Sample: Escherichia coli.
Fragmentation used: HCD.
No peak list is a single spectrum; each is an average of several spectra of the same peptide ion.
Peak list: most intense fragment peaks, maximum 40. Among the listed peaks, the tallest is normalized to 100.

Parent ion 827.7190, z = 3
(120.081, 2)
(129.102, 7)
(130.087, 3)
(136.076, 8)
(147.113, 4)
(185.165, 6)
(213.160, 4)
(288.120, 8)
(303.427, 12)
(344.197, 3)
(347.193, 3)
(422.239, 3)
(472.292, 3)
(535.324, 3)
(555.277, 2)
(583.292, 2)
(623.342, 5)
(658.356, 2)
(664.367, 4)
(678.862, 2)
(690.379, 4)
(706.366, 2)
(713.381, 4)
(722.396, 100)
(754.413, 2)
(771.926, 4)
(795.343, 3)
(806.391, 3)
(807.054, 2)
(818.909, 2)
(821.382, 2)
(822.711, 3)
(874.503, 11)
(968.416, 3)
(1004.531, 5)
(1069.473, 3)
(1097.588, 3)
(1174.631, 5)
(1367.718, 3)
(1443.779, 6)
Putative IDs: {"YRSGEIDM(+15.99)TYNNM(+15.99)PIELFQK": "probable, 90%"}
Formula: C108H165N27O36S2 | Calculated mass: 2480.1352 Da | Explained intensity: 22% | Bonds covered: 8 of 19 | Order not shown by the fragments: Y1-D7, Y10-M13, P14-I15, F18-Q19
Labelled peaks: y7 at 874.503, imm. Y at 136.076, y1-H2O at 129.102, y5 at 664.367, y1 at 147.113, y3 at 422.239, parent-CH4SO+++ at 806.391, y1-NH3 at 130.087, y4 at 535.324, b9 at 1069.473, b8 at 968.416, b7 at 821.382, imm. F at 120.081